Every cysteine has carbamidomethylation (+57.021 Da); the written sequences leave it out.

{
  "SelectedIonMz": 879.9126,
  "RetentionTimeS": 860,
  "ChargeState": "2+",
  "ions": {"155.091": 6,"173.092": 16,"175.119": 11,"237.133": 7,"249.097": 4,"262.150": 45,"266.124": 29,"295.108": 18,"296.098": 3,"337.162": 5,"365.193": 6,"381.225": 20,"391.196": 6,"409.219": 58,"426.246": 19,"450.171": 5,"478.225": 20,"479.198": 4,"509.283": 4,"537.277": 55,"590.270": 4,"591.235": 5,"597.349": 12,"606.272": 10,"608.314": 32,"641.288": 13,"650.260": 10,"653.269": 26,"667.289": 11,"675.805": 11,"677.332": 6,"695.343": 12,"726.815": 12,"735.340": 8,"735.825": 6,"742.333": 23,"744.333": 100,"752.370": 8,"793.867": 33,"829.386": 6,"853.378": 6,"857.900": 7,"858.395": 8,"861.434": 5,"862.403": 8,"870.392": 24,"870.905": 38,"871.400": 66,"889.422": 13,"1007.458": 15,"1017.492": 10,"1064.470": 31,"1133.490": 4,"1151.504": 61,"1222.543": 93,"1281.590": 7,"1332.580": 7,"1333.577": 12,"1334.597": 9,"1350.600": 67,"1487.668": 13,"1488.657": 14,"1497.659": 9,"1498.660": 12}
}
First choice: TAVHQASGHQTYSESR 0.99
Modifications: none
Chemical formula: C72H111N25O27
Error: +1.4 ppm
Explained intensity: 85%
Cleavages seen: 15 of 15
Measured neutral mass: 1757.811 Da
Order not shown by the fragments: none
Assignments: 173.09 b2; 175.12 y1; 237.13 int. VH; 262.15 y2; 266.12 int. HQ; 337.16 int. HQA; 365.19 int. VHQ; 381.23 a4; 391.20 y3; 409.22 b4; 478.23 y4; 509.28 a5; 537.28 b5; 608.31 b6; 641.29 y5; 667.29 y12-NH3²⁺; 675.81 y12²⁺; 677.33 b7-H2O; 695.34 b7; 735.34 b8-NH3; 735.83 y13-NH3²⁺; 742.33 y6; 744.33 y13²⁺; 752.37 b8; 793.87 y14²⁺; 829.39 y15²⁺; 861.43 a9; 870.39 y7; 870.91 p-H2O²⁺; 871.40 p-NH3²⁺; 889.42 b9; 1007.46 y8; 1017.49 b10; 1064.47 y9; 1133.49 y10-H2O; 1151.50 y10; 1222.54 y11; 1281.59 b12; 1332.58 y12-H2O; 1333.58 y12-NH3; 1350.60 y12; 1487.67 y13; 1497.66 b14; 1498.66 b14 M+1

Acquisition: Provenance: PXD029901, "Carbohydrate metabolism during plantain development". Organism: Musa AAB Group. Recorded for this sample: material: fruit pulp; extract: phenol extraction, ammonium acetate precipitation, tryptic digest. Proteins were cut into peptides with trypsin. Measured on Q Exactive.